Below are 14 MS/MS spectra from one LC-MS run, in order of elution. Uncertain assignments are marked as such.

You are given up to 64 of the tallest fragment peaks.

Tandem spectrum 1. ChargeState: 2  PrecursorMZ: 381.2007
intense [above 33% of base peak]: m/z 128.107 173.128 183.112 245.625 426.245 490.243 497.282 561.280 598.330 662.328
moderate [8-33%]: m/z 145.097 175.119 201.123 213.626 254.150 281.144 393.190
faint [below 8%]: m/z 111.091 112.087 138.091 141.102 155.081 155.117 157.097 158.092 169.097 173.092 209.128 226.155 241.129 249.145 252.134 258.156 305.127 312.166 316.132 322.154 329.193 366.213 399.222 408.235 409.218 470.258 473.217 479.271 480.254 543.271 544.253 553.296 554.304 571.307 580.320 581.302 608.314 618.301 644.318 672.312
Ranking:
- VTAPAM[Oxidation]R [99%]
Modifications: oxidation on M6 | Bond coverage: 6 of 6 | Species: Glycine max | Neutral mass: 760.387 Da | Residues the ladder does not order: none
Fragment annotation:
| m/z | ion |
|---|---|
| 112.087 | imm R-NH3 |
| 141.102 | AP-CO internal |
| 145.097 | TA-CO internal |
| 155.081 | TA-H2O internal |
| 158.092 | y1-NH3 |
| 169.097 | AP internal |
| 173.092 | TA internal |
| 173.128 | a2 |
| 175.119 | y1 |
| 183.112 | b2-H2O |
| 201.123 | b2 |
| 213.626 | y4-CH4SO²⁺ |
| 245.625 | y4²⁺ |
| 249.145 | y5-CH4SO²⁺ |
| 254.150 | b3-H2O |
| 258.156 | y2-CH4SO |
| 281.144 | y5²⁺ |
| 305.127 | y2-NH3 |
| 316.132 | PAM[Oxidation] internal |
| 322.154 | y2 |
| 329.193 | y3-CH4SO |
| 393.190 | y3 |
| 426.245 | y4-CH4SO |
| 473.217 | y4-NH3 |
| 490.243 | y4 |
| 497.282 | y5-CH4SO |
| 544.253 | y5-NH3 |
| 561.280 | y5 |
| 598.330 | y6-CH4SO |
| 644.318 | y6-H2O |
| 662.328 | y6 |

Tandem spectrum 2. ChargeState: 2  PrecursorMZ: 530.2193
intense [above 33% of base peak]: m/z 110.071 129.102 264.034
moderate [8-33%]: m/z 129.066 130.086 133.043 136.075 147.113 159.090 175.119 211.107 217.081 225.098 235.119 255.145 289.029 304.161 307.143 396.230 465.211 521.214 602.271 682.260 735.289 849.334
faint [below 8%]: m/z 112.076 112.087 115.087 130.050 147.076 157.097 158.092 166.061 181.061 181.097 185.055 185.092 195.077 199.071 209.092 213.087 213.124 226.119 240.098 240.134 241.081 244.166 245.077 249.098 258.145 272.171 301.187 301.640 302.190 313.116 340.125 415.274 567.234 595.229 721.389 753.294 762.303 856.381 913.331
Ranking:
- LN[Ammonia-loss]SC[Carbamidomethyl]HSAC[Carbamidomethyl]K [75%]
Neutral mass: 1058.424 Da
Fragment annotation:
| m/z | ion |
|---|---|
| 110.071 | imm H |
| 129.102 | y1-H2O |
| 130.086 | y1-NH3 |
| 133.043 | imm C(cam) |
| 147.113 | y1 |
| 211.107 | b2 |
| 301.640 | y5²⁺ |
| 307.143 | y2 |
| 465.211 | y4 |
| 521.214 | precursor-H2O²⁺ |
| 567.234 | a5 |
| 595.229 | b5 |
| 602.271 | y5 |
| 682.260 | b6 |
| 735.289 | b7-H2O |
| 753.294 | b7 |
| 762.303 | y6 |
| 849.334 | y7 |
| 913.331 | b8 |

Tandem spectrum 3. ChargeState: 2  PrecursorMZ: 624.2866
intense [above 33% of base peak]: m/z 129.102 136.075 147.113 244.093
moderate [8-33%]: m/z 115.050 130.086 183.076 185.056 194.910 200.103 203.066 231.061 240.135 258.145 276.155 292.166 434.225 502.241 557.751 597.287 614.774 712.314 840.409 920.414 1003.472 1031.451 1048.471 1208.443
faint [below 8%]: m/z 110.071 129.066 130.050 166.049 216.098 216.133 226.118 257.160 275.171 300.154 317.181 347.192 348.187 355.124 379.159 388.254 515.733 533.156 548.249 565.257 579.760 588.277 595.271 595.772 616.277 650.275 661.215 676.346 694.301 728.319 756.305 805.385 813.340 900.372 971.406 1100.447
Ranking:
- GGEYKDYSAEK selected as M+1 [99%]
Modifications: none | Bond coverage: 10 of 10 | Species: Glycine max | Neutral mass: 1246.559 Da (M+1 peak) | Residues the ladder does not order: none
Fragment annotation:
| m/z | ion |
|---|---|
| 115.050 | b2 |
| 129.102 | y1-H2O |
| 130.086 | y1-NH3 |
| 136.075 | imm Y |
| 147.113 | y1 |
| 216.098 | a3 |
| 244.093 | b3 |
| 258.145 | y2-H2O |
| 276.155 | y2 |
| 292.166 | YK internal |
| 347.192 | y3 |
| 434.225 | y4 |
| 502.241 | y8²⁺ |
| 557.751 | y9-H2O²⁺ |
| 595.271 | y10²⁺ |
| 595.772 | y10²⁺ 13C |
| 597.287 | y5 |
| 614.774 | precursor-H2O²⁺ |
| 650.275 | b6 |
| 694.301 | y6-H2O |
| 712.314 | y6 |
| 813.340 | b7 |
| 840.409 | y7 |
| 900.372 | b8 |
| 971.406 | b9 |
| 1003.472 | y8 |
| 1100.447 | b10 |

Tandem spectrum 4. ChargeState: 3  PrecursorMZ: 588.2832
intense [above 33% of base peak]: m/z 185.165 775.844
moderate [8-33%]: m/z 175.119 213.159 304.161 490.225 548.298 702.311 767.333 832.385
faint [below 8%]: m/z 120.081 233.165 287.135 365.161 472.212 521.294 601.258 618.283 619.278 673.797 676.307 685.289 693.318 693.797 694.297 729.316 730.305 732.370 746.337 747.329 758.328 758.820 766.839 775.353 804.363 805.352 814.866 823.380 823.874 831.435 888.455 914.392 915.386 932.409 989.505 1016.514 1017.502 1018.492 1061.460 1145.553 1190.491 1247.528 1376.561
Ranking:
- VLFGREEGQQ[Deamidated]QGEER [80%]
- VLFGREEGQ[Deamidated]QQGEER [10%]
- VLFGREEGQQQ[Deamidated]GEER [5%]
Neutral mass: 1761.828 Da
Fragment annotation (top candidate):
| m/z | ion |
|---|---|
| 120.081 | imm F |
| 175.119 | y1 |
| 185.165 | a2 |
| 213.159 | b2 |
| 287.135 | y2-NH3 |
| 304.161 | y2 |
| 365.161 | y6-H2O²⁺ |
| 472.212 | y4-H2O |
| 490.225 | y4 |
| 601.258 | y5-NH3 |
| 618.283 | y5 |
| 673.797 | y11²⁺ |
| 693.797 | y12-NH3²⁺ |
| 694.297 | y12-NH3²⁺ 13C |
| 702.311 | y12²⁺ |
| 729.316 | y6-H2O |
| 730.305 | y6-NH3 |
| 747.329 | y6 |
| 766.839 | y13-H2O²⁺ |
| 767.333 | y13-NH3²⁺ |
| 775.844 | y13²⁺ |
| 823.380 | y14-H2O²⁺ |
| 823.874 | y14-NH3²⁺ |
| 831.435 | b7 |
| 832.385 | y14²⁺ |
| 888.455 | b8 |
| 914.392 | y8-H2O |
| 915.386 | y8-NH3 |
| 932.409 | y8 |
| 1016.514 | b9 |
| 1145.553 | b10 |
| 1190.491 | y10 |

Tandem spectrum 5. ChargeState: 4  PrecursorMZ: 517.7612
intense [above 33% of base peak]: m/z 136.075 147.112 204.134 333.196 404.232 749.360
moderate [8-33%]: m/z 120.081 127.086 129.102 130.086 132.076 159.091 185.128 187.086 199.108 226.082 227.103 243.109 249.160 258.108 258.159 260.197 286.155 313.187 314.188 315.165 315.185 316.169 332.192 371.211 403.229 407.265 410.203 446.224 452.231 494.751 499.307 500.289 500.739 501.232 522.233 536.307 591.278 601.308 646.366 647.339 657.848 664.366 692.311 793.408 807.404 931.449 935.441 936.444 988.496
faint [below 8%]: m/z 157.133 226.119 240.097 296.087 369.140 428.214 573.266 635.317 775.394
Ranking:
- PAGTTYYLVNPHDHQNLK [99%]
Modifications: none | Bond coverage: 9 of 17 | Neutral mass: 2067.016 Da | Residues the ladder does not order: P1-G3, V9-N10, H12-N16
Fragment annotation:
| m/z | ion |
|---|---|
| 129.102 | y1-H2O |
| 130.086 | y1-NH3 |
| 136.075 | imm Y |
| 147.112 | y1 |
| 226.119 | b3 |
| 260.197 | y2 |
| 410.203 | b5-H2O |
| 428.214 | b5 |
| 446.224 | y7²⁺ |
| 494.751 | y8²⁺ |
| 573.266 | b6-H2O |
| 591.278 | b6 |
| 601.308 | y10²⁺ |
| 657.848 | y11²⁺ |
| 988.496 | y8 |

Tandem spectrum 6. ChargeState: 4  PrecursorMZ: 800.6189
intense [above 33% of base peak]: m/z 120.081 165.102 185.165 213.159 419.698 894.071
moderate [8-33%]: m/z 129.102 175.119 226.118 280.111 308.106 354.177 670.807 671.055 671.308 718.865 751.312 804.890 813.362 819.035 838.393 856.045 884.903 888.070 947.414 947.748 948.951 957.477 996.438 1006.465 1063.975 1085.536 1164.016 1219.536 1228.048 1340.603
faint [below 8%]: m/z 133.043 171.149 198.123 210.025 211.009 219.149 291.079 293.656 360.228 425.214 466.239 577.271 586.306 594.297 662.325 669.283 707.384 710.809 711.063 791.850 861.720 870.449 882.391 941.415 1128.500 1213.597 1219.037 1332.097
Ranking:
- LVFC[Carbamidomethyl]PQQAEDDKC[Carbamidomethyl]GDIGISIDHDDGT[Dehydrated]RR [55%]
- LVFC[Carbamidomethyl]PQQAEDDKC[Carbamidomethyl]GDIGISIDHDD[Dehydrated]GTRR [30%]
Neutral mass: 3198.446 Da
Fragment annotation (top candidate):
| m/z | ion |
|---|---|
| 120.081 | imm F |
| 133.043 | imm C(cam) |
| 175.119 | y1 |
| 185.165 | a2 |
| 198.123 | PQ-CO internal |
| 213.159 | b2 |
| 226.118 | PQ internal |
| 280.111 | FC[Carbamidomethyl]-CO internal |
| 293.656 | y5²⁺ |
| 308.106 | FC[Carbamidomethyl] internal |
| 354.177 | PQQ internal |
| 360.228 | b3 |
| 419.698 | y7²⁺ |
| 425.214 | PQQA internal |
| 577.271 | y10²⁺ |
| 586.306 | y5 |
| 662.325 | y12²⁺ |
| 669.283 | PQQAED internal |
| 671.308 | y18³⁺ |
| 710.809 | y25⁴⁺ |
| 711.063 | y25⁴⁺ 13C |
| 718.865 | y13²⁺ |
| 804.890 | y15²⁺ |
| 819.035 | y22³⁺ |
| 838.393 | y7 |
| 861.720 | y23³⁺ |
| 884.903 | y16²⁺ |
| 894.071 | y24³⁺ |
| 947.414 | y25³⁺ |
| 947.748 | y25³⁺ 13C |
| 948.951 | y17²⁺ |
| 996.438 | y26³⁺ |
| 1006.465 | y18²⁺ |
| 1063.975 | y19²⁺ |
| 1128.500 | y20²⁺ |
| 1164.016 | y21²⁺ |
| 1219.037 | y22-H2O²⁺ |
| 1219.536 | y22-NH3²⁺ |
| 1228.048 | y22²⁺ |
| 1332.097 | y24-NH3²⁺ |
| 1340.603 | y24²⁺ |

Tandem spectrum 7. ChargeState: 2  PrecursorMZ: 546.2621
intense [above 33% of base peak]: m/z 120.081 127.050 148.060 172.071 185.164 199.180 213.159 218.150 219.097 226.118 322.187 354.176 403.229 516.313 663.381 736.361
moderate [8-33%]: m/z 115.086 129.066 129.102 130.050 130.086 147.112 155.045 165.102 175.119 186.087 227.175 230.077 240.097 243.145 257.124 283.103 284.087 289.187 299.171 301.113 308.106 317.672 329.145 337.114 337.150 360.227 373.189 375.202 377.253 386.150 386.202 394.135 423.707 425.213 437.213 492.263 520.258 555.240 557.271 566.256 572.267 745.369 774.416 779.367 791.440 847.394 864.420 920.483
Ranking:
- LVFC[Carbamidomethyl]PQQAE [99%]
Modifications: carbamidomethylation on C4 | Bond coverage: 6 of 8 | Neutral mass: 1090.510 Da | Residues the ladder does not order: L1-V2, P5-Q6
Fragment annotation:
| m/z | ion |
|---|---|
| 120.081 | imm F |
| 130.050 | y1-H2O |
| 148.060 | y1 |
| 185.164 | a2 |
| 213.159 | b2 |
| 219.097 | y2 |
| 329.145 | y3-H2O |
| 354.176 | PQQ internal |
| 360.227 | b3 |
| 386.150 | C[Carbamidomethyl]PQ internal |
| 425.213 | PQQA internal |
| 492.263 | a4 |
| 520.258 | b4 |
| 555.240 | y5-NH3 |
| 572.267 | y5 |
| 745.369 | b6 |

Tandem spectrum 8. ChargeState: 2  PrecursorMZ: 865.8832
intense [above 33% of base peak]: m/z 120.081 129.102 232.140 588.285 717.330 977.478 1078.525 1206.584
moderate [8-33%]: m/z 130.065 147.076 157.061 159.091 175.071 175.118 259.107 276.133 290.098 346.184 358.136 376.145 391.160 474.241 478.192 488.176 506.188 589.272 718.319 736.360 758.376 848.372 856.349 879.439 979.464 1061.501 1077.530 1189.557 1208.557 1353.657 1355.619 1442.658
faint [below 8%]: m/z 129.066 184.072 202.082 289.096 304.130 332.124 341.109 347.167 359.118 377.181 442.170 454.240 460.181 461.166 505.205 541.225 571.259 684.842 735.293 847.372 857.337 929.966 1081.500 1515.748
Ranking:
- SSNSFQ[Deamidated]TLFENQN[Deamidated]GR [30%]
- SSNSFQ[Deamidated]TLFENQNGR selected as M+1 [30%]
- SSNSFQ[Deamidated]TLFEN[Deamidated]QNGR [20%]
- SSN[Deamidated]SFQ[Deamidated]TLFENQNGR [20%]
Neutral mass: 1729.752 Da
Fragment annotation (top candidate):
| m/z | ion |
|---|---|
| 120.081 | imm F |
| 147.076 | a2 |
| 157.061 | b2-H2O |
| 175.071 | b2 |
| 175.118 | y1 |
| 232.140 | y2 |
| 347.167 | y3 |
| 358.136 | b4-H2O |
| 359.118 | b4-NH3 |
| 376.145 | b4 |
| 391.160 | FEN internal |
| 478.192 | NSFQ[Deamidated] internal |
| 505.205 | b5-H2O |
| 506.188 | b5-NH3 |
| 589.272 | y5 |
| 718.319 | y6 |
| 735.293 | b7-H2O |
| 847.372 | y7-H2O |
| 848.372 | b8-H2O |
| 1061.501 | y9-H2O |
| 1208.557 | y10 |
| 1355.619 | y11 |
| 1442.658 | y12 |

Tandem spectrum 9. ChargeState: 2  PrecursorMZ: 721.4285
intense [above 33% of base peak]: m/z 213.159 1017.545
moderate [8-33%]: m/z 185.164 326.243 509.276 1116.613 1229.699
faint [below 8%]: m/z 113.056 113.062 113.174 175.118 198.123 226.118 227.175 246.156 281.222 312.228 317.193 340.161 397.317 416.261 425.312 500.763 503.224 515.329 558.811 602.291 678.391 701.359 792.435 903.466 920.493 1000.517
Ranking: unassigned
Neutral mass: 1440.842 Da

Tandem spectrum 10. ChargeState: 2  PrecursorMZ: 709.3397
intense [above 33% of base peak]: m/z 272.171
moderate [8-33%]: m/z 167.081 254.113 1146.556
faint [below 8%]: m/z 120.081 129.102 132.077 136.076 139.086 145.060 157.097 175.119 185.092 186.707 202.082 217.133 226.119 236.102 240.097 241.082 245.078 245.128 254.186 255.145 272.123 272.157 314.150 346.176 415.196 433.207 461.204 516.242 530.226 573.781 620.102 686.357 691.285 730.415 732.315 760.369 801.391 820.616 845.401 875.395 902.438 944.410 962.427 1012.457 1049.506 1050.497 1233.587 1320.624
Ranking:
- PSSPFTDLWDPR [99%]
Modifications: none | Bond coverage: 10 of 11 | Species: Glycine max | Neutral mass: 1416.665 Da | Residues the ladder does not order: W9-D10
Fragment annotation:
| m/z | ion |
|---|---|
| 120.081 | imm F |
| 157.097 | a2 |
| 167.081 | b2-H2O |
| 175.119 | y1 |
| 185.092 | b2 |
| 217.133 | PF-CO internal |
| 245.128 | PF internal |
| 254.113 | b3-H2O |
| 255.145 | y2-NH3 |
| 272.123 | b3 |
| 272.171 | y2 |
| 346.176 | PFT internal |
| 415.196 | DLW internal |
| 433.207 | SPFT internal |
| 461.204 | PFTD internal |
| 516.242 | b5 |
| 530.226 | DLWD internal |
| 573.781 | y9²⁺ |
| 686.357 | y5 |
| 732.315 | b7 |
| 760.369 | PFTDLW internal |
| 801.391 | y6 |
| 845.401 | b8 |
| 902.438 | y7 |
| 1049.506 | y8 |
| 1146.556 | y9 |
| 1233.587 | y10 |
| 1320.624 | y11 |

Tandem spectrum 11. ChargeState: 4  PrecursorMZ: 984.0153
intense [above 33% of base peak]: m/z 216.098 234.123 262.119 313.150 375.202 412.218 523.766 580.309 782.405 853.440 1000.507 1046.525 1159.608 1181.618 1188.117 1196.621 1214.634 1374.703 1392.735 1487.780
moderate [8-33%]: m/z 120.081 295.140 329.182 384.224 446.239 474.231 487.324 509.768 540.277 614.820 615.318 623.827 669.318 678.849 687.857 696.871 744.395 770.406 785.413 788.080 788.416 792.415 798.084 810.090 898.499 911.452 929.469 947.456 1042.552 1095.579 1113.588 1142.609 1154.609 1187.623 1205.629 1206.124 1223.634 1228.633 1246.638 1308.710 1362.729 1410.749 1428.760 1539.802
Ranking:
- NFLAGSKDNVISQIPSQVQELAFPGSAK[Hex]DIENLIK [40%]
Neutral mass: 3932.032 Da
Fragment annotation:
| m/z | ion |
|---|---|
| 120.081 | imm F |
| 216.098 | SQ internal |
| 234.123 | a2 |
| 262.119 | b2 |
| 295.140 | PSQ-H2O internal |
| 313.150 | PSQ internal |
| 329.182 | ISQ internal |
| 375.202 | b3 |
| 412.218 | PSQV internal |
| 446.239 | b4 |
| 474.231 | b9²⁺ |
| 487.324 | y4 |
| 523.766 | b10²⁺ |
| 540.277 | PSQVQ internal |
| 580.309 | b11²⁺ |
| 614.820 | b12-H2O²⁺ |
| 615.318 | b12-H2O²⁺ 13C |
| 623.827 | b12²⁺ |
| 669.318 | PSQVQE internal |
| 678.849 | b13-H2O²⁺ |
| 687.857 | b13²⁺ |
| 744.395 | b14²⁺ |
| 788.416 | y13-H2O²⁺ |
| 947.456 | b9 |
| 1046.525 | b10 |
| 1159.608 | b11 |
| 1214.634 | y21-H2O²⁺ |
| 1223.634 | y21²⁺ |
| 1228.633 | b12-H2O |
| 1246.638 | b12 |
| 1374.703 | b13 |
| 1428.760 | y12-H2O |
| 1487.780 | b14 |

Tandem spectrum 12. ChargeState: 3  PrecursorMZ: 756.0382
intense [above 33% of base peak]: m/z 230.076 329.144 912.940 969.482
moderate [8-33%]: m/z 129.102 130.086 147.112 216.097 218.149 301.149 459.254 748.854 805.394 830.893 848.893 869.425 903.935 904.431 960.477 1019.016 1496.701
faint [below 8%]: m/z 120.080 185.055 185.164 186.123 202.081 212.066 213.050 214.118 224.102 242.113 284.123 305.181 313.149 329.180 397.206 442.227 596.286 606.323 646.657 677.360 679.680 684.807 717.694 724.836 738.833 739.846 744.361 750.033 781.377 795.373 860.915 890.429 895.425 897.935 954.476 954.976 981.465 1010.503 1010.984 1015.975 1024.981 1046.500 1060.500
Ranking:
- DNVISQIPSQVQELAFPGSAK with a calcium ion in place of two protons (+37.947 Da); the site is not settled [90%]
Neutral mass: 2265.093 Da
Fragment annotation:
| m/z | ion |
|---|---|
| 120.080 | imm F |
| 129.102 | y1-H2O |
| 130.086 | y1-NH3 |
| 147.112 | y1 |
| 186.123 | NV-CO internal |
| 202.081 | a2 |
| 212.066 | b2-H2O |
| 213.050 | b2-NH3 |
| 214.118 | NV internal |
| 216.097 | SQ internal |
| 218.149 | y2 |
| 224.102 | PGS-H2O internal |
| 230.076 | b2 |
| 242.113 | PGS internal |
| 301.149 | a3 |
| 305.181 | y3 |
| 313.149 | PSQ internal |
| 329.144 | b3 |
| 329.180 | ISQ internal |
| 442.227 | b4 |
| 459.254 | y5 |
| 606.323 | y6 |
| 646.657 | y18³⁺ |
| 677.360 | y7 |
| 679.680 | y19³⁺ |
| 717.694 | y20³⁺ |
| 739.846 | y14-H2O²⁺ |
| 748.854 | y14²⁺ |
| 750.033 | precursor-H2O³⁺ |
| 805.394 | y15²⁺ |
| 860.915 | y16-NH3²⁺ |
| 869.425 | y16²⁺ |
| 903.935 | y17-H2O²⁺ |
| 904.431 | y17-NH3²⁺ |
| 912.940 | y17²⁺ |
| 954.476 | b9 |
| 960.477 | y18-H2O²⁺ |
| 969.482 | y18²⁺ |
| 1010.503 | y19-NH3²⁺ |
| 1019.016 | y19²⁺ |
| 1496.701 | y14 |

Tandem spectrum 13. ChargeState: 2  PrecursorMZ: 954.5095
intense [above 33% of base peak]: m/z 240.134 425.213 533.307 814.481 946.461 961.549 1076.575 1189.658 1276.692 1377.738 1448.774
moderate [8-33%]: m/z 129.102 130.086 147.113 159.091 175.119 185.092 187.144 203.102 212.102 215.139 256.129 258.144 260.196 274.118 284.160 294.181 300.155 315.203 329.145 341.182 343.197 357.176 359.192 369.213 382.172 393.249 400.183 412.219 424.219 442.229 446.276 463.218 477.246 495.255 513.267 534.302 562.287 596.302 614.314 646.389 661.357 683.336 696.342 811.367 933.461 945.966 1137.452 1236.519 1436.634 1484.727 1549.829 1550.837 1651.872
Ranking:
- GSITTATSLDFPALSWLK [99%]
Modifications: none | Bond coverage: 14 of 17 | Species: Glycine max | Neutral mass: 1907.004 Da | Residues the ladder does not order: G1-I3, P12-A13
Fragment annotation:
| m/z | ion |
|---|---|
| 129.102 | y1-H2O |
| 130.086 | y1-NH3 |
| 147.113 | y1 |
| 159.091 | imm W |
| 185.092 | TT-H2O internal |
| 187.144 | IT-CO internal |
| 203.102 | TT internal |
| 215.139 | IT internal |
| 240.134 | b3-H2O |
| 258.144 | b3 |
| 260.196 | y2 |
| 274.118 | SW internal |
| 341.182 | b4-H2O |
| 359.192 | b4 |
| 369.213 | PALS internal |
| 442.229 | b5-H2O |
| 446.276 | y3 |
| 463.218 | SLDF internal |
| 513.267 | b6-H2O |
| 533.307 | y4 |
| 614.314 | b7-H2O |
| 646.389 | y5 |
| 814.481 | y7 |
| 961.549 | y8 |
| 1076.575 | y9 |
| 1189.658 | y10 |
| 1276.692 | y11 |
| 1377.738 | y12 |
| 1448.774 | y13 |
| 1549.829 | y14 |
| 1550.837 | y14 13C |

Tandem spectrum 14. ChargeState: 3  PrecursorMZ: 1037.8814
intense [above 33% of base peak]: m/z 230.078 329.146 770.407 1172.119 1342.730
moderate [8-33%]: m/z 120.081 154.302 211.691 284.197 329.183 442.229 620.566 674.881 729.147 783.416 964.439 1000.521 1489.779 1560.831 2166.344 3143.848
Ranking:
- DNVISQIPSQVQELAFPGSAK[Carboxymethyl]DIENLIK [30%]
Neutral mass: 3110.622 Da
Fragment annotation:
| m/z | ion |
|---|---|
| 120.081 | imm F |
| 230.078 | b2 |
| 329.146 | b3 |
| 329.183 | ISQ internal |
| 442.229 | b4 |
| 770.407 | b7 |
| 1342.730 | y12 |
| 1489.779 | y13 |
| 1560.831 | y14 |

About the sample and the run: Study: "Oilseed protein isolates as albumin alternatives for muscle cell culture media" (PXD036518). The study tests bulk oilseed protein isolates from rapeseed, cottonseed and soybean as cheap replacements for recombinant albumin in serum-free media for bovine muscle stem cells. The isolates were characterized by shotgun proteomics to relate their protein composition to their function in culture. Sample conditions: organism: Glycine max; material: soybean protein isolate; extract: alkaline extraction, acid precipitation, soluble at pH 7.2, ultrafiltration 3 kDa. Proteins were cut into peptides with trypsin. Acquisition details: instrument Orbitrap Exploris 480, fragmentation HCD.